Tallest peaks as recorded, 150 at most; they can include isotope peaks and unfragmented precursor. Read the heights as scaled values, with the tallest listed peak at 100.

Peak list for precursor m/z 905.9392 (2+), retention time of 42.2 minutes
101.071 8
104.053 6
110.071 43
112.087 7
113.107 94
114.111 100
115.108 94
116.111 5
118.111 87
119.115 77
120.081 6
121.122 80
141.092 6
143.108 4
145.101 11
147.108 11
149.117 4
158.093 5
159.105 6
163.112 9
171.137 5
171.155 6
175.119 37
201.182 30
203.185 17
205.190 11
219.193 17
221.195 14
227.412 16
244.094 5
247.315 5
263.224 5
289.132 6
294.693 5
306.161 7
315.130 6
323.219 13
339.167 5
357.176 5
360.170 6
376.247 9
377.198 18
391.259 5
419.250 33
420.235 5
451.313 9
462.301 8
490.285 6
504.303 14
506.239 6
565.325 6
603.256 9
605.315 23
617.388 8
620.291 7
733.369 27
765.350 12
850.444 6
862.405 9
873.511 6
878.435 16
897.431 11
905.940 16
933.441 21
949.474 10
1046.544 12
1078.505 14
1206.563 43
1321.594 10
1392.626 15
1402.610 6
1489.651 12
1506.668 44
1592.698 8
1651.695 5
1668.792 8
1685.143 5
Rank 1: [+304.2054]-NADC[+57.0215]LAELNEAMR (high, 99%)
Modifications: an iTRAQ 8-plex tag on the N-terminus and carbamidomethylation on C4
Molecular formula: C66[13C]7H123N22[15N]O26S2
Calculated monoisotopic mass: 1809.8656 Da
Error: -1.0 ppm
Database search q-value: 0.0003
Protein: Interferon regulatory factor 2 binding protein 1 (IRF2BP1, A0A452DNG5)
Observed mass: 1809.864 Da
Order not shown by the fragments: none
Peak labels: 104.05 -> M immonium; 112.09 -> R-NH3 immonium; 113.11 -> reporter; 114.11 -> reporter; 115.11 -> reporter; 116.11 -> reporter; 118.11 -> reporter; 119.12 -> reporter; 121.12 -> reporter; 158.09 -> y1-NH3; 175.12 -> y1; 244.09 -> internal-NE; 289.13 -> y2-NH3; 306.16 -> y2; 315.13 -> internal-NEA; 339.17 -> internal-ELN-H2O; 357.18 -> internal-ELN; 360.17 -> y3-NH3; 377.20 -> y3; 391.26 -> a1; 419.25 -> b1; 462.30 -> a2; 490.29 -> b2; 506.24 -> y4; 603.26 -> y5-NH3; 605.32 -> b3; 620.29 -> y5; 733.37 -> y6; 765.35 -> b4; 850.44 -> a5; 862.41 -> y7; 878.44 -> b5; 897.43 -> p-NH3^2; 905.94 -> p^2; 933.44 -> y8; 949.47 -> b6; 1046.54 -> y9; 1078.51 -> b7; 1206.56 -> y10; 1321.59 -> y11; 1392.63 -> y12

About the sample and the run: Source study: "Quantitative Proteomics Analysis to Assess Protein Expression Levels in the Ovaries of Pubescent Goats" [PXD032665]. Source species: Capra hircus. Sample conditions: strain: Anhui white goat; material: ovary; itraq mix: prepubertal and pubertal ovaries. The digestion used trypsin. Acquired on Q Exactive HF.